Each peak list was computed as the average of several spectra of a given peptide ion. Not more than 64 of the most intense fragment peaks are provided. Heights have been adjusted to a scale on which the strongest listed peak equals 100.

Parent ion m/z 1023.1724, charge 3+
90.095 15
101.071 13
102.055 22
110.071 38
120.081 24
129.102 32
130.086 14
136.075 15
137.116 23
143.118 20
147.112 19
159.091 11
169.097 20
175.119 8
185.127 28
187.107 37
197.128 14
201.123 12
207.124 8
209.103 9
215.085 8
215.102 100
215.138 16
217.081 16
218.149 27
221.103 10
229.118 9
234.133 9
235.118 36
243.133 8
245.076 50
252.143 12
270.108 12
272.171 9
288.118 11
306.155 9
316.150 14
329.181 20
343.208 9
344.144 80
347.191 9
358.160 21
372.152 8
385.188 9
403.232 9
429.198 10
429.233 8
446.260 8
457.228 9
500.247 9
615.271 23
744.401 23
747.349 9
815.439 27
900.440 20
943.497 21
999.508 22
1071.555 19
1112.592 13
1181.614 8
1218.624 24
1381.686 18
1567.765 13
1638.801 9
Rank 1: VDEIATDVDK[+8.0142]TPHAWYFQQAGNGIFAR[+10.0083] (confidence 99%)
Theoretical neutral mass: 3066.4955 Da
Share of listed intensity explained: 66%
Cleavages seen: 13 of 26
Source protein: Aspartate carbamoyltransferase catalytic subunit (pyrB, P0A786)
Position in protein: 271-297
Species: Escherichia coli
Stretches of unproven order: V1-D2, A5-H13, G21-I24, F25-A26
Annotation:
ion	m/z
imm. Q	101.07
imm. E	102.06
imm. H	110.07
imm. F	120.08
imm. Y	136.08
imm. W	159.09
y1+	185.13
a2+	187.11
int(PH-CO)	207.12
int(HA)	209.10
b2+	215.10
int(EI-CO)	215.14
int(TD)	217.08
int(PH)	235.12
int(EI)	243.13
int(DE)	245.08
int(DK[+8.0142])	252.14
int(ATD-H2O)	270.11
int(ATD)	288.12
int(PHA)	306.16
a3+	316.15
b3+	344.14
int(DEI)	358.16
int(QQAG)	385.19
y3+	403.23
int(DEIA)	429.20
a4+	429.23
b4+	457.23
y7+	744.40
y8+	815.44
y9+	943.50
y10+	1071.56
y11+	1218.62
y12+	1381.69
y13+	1567.77
y14+	1638.80

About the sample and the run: The sample analysed here came from Escherichia coli. Fragmentation type: HCD.